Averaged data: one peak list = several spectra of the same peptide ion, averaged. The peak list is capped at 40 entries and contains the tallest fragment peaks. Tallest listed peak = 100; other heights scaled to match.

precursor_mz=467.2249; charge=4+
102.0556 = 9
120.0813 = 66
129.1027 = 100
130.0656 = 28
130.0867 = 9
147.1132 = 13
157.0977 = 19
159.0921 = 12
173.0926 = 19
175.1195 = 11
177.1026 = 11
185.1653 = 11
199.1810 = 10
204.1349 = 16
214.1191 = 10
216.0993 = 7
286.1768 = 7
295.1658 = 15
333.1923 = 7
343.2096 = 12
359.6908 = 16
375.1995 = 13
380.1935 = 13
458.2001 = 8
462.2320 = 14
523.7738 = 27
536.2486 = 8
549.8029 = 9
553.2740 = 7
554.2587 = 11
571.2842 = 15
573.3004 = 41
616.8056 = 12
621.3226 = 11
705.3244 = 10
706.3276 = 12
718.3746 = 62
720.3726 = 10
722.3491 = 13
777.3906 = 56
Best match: FKDENGEIREWSGNGK (prob. 90%)
Modified residues: none
Elemental formula: C80H120N24O28
Theoretical neutral mass: 1864.8704 Da
Explained intensity: 38%
Peak labels: 102.0556 imm E; 120.0813 imm F; 129.1027 y1-18; 130.0867 y1-17; 147.1132 y1; 159.0921 imm W; 204.1349 y2; 375.1995 y4; 462.2320 y5; 523.7738 y9(2+); 616.8056 y11(2+)

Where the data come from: Organism(s): Escherichia coli. Fragmented using HCD.